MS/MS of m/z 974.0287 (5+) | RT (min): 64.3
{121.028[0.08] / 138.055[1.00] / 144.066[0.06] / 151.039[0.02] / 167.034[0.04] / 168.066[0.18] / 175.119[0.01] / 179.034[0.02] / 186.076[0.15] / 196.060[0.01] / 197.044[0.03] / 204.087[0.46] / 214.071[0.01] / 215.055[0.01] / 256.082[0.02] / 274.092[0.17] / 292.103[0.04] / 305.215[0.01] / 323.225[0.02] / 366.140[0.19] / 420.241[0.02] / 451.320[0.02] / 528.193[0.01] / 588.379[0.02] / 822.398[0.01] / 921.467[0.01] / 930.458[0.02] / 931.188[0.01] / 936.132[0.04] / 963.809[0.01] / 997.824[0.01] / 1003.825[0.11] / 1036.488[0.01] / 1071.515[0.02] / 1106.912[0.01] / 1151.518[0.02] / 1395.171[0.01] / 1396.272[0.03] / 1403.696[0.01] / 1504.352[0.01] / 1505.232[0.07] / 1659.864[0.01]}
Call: no confident match
Neutral mass: 4865.107 Da

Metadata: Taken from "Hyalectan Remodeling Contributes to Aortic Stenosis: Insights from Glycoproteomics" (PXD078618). Sample source (organism): Homo sapiens. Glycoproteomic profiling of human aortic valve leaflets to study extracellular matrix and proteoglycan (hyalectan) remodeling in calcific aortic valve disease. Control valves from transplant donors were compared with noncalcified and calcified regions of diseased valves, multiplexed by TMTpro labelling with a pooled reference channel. Experimental condition: material: aortic valve leaflet; extract: guanidine HCl extract, glycopeptide enriched (HILIC-Z); multiplexed groups: control valve, noncalcified and calcified regions of diseased valve, pooled reference. Enzymatic digestion was performed using trypsin. Mass spectrometer: Orbitrap Ascend. Fragmentation method: HCD.